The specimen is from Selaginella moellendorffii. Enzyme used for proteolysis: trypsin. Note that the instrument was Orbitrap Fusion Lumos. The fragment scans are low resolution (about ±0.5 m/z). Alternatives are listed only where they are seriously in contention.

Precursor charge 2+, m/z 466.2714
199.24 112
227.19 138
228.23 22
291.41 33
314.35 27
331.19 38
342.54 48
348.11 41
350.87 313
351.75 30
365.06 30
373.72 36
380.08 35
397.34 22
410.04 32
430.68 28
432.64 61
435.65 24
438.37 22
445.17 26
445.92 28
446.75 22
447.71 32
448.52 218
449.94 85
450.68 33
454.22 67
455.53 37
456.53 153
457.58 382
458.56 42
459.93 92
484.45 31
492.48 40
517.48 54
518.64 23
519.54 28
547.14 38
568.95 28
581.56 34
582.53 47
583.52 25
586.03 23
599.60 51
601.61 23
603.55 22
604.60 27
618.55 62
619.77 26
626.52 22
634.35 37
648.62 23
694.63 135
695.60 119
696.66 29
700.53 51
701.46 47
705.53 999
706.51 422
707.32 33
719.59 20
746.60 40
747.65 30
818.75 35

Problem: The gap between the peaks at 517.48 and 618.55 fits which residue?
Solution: Subtraction gives 101.07, which matches the residue mass of threonine (T) (101.05).

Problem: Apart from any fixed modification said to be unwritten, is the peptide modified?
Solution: None to report.

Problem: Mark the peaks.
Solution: 517.48: y4+, 618.55: y5+ +T, 705.53: y6+ +S, 227.19: b2+ +II, 397.34: b4-H2O+, 199.24: a2+, 457.58: precursor-H2O++, 518.64: y4+ isotope, 706.51: y6+ isotope

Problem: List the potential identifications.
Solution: IISTWGVR [fairly high]

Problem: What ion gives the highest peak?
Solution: The m/z 705.53 peak is y6+, meaning the last 6 residues (STWGVR), charge 1+.

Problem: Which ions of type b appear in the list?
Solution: b2.

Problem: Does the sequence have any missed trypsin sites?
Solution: Count: 0.

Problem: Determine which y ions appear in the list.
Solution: y4, y5 and y6.